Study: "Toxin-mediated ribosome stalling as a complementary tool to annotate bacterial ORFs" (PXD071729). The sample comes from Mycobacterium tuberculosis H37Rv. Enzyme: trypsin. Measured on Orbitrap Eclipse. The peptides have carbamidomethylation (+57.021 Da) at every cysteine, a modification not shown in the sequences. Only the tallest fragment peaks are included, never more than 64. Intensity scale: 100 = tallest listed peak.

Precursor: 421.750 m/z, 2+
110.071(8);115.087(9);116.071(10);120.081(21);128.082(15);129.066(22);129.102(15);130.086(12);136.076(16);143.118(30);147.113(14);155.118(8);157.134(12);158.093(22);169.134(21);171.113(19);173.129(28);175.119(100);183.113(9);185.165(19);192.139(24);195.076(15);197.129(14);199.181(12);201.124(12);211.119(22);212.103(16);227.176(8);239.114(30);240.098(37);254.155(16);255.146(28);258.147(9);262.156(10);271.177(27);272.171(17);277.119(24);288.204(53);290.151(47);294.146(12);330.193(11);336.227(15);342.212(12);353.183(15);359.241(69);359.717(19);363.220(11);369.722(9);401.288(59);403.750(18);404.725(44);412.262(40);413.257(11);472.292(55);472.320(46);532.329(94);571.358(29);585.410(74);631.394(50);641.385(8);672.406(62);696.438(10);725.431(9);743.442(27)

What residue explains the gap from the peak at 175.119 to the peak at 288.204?
A residue mass of 113.084, that of leucine or isoleucine (L/I), matches the observed gap of 113.085.

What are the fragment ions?
y1 +R at 175.12, y2 +I at 288.20, y3 +L at 401.29, y4 +M at 532.33, y5 +V at 631.39, b2 +NP at 212.10, y1-NH3 at 158.09, y2-NH3 at 271.18, b2-NH3 at 195.08, b3-NH3 at 294.15

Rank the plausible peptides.
#1 NPVMLIR	confident

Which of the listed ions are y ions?
y1, y2, y3, y4 and y5.